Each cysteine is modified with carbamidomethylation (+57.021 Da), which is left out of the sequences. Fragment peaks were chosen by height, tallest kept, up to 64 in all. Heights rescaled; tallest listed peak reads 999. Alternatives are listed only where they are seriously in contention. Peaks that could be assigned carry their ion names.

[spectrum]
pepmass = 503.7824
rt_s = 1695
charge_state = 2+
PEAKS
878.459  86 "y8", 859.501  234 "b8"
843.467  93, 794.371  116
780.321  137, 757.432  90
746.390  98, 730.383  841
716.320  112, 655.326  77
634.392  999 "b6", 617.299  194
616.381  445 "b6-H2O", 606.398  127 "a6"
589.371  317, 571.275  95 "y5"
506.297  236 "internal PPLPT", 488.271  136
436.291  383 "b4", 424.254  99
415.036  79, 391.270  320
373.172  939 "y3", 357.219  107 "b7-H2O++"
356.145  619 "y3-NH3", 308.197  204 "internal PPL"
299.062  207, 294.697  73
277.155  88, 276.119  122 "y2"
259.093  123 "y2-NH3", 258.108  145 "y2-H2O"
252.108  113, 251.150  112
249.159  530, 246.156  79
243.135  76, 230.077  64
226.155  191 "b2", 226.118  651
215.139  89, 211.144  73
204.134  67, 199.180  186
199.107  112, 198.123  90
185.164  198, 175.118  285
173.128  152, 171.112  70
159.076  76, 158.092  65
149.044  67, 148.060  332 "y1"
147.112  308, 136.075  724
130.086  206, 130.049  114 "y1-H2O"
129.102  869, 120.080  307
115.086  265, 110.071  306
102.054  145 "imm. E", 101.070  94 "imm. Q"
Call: KPPLPTPQE (99%)
Theoretical neutral mass: 1005.5495 Da | Precursor error: +0.7 ppm | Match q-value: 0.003 | Specificity: one end was not made by the enzyme

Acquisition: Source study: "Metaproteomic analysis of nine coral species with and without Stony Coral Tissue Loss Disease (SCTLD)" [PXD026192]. The digestion used trypsin. MS/MS acquired on Orbitrap Fusion Lumos.